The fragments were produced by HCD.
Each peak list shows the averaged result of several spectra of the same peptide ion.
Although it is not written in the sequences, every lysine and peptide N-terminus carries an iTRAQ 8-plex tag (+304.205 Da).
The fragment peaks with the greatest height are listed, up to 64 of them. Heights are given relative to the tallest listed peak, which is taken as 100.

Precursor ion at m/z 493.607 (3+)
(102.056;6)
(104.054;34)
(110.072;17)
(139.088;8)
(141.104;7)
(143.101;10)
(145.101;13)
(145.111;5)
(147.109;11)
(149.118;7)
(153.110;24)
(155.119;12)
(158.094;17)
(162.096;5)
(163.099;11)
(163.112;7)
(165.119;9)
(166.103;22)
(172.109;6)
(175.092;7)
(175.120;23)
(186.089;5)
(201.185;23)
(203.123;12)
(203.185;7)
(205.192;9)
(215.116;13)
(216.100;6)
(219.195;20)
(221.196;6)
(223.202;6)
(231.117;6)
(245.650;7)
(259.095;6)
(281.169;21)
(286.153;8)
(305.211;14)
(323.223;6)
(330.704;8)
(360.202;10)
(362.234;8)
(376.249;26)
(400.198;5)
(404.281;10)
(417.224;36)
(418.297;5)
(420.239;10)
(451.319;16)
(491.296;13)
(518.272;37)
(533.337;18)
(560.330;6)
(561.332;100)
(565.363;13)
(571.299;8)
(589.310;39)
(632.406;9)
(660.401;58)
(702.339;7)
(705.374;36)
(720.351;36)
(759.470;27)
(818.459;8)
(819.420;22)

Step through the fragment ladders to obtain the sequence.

Taking the precursor at m/z 493.607 with its charge of 3+, we get a neutral mass of 1477.799 Da.

y ions read from the C-terminal end; the starting point is water plus a proton (19.018):
y1 175.120: +156.102 = R
y(n) 360.202: +185.082 = possibly A + N, or G + Q
y(n) 417.224: +57.022 = G
y(n) 518.272: +101.048 = T
y(n) 589.310: +71.038 = A
y(n) 720.351: +131.041 = M
y(n) 819.420: +99.069 = V
Last y ion to whole peptide (MH+): 659.39 = a gap, not read here

b series, N-terminal end first, starting from the mass of a proton (1.007):
b1 376.249: +375.242 = A with the terminal +304.21
b3 561.332: +185.083 = possibly A + N, or G + Q
b4 660.401: +99.069 = V
b5 759.470: +99.069 = V

Partial sequence: A[gap 185.083]VVMATG[gap 185.082]R.

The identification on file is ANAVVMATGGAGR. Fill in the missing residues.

185.083: NA, 185.080 by calculation
185.082: GAG, 185.080 by calculation
Whole peptide: calculated 1477.798 Da, measured 1477.799.

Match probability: 99%
Peak identities: 175.120 (y1+ +R); 360.202 (y4+ +GAG); 417.224 (y5+ +G); 518.272 (y6+ +T); 589.310 (y7+ +A); 720.351 (y8+ +M); 819.420 (y9+ +V); 376.249 (b1+ +A); 561.332 (b3+ +NA); 660.401 (b4+ +V); 759.470 (b5+ +V); 158.094 (y1-NH3+); 215.116 (y2-NH3+); 286.153 (y3-NH3+); 400.198 (y5-NH3+); 571.299 (y7-H2O+); 702.339 (y8-H2O+); 533.337 (a3+); 632.406 (a4+); 186.089 (NA internal); 203.123 (VM-CO internal); 216.100 (TGG internal); 231.117 (VM internal); 104.054 (immonium M); 305.211 (intact tag)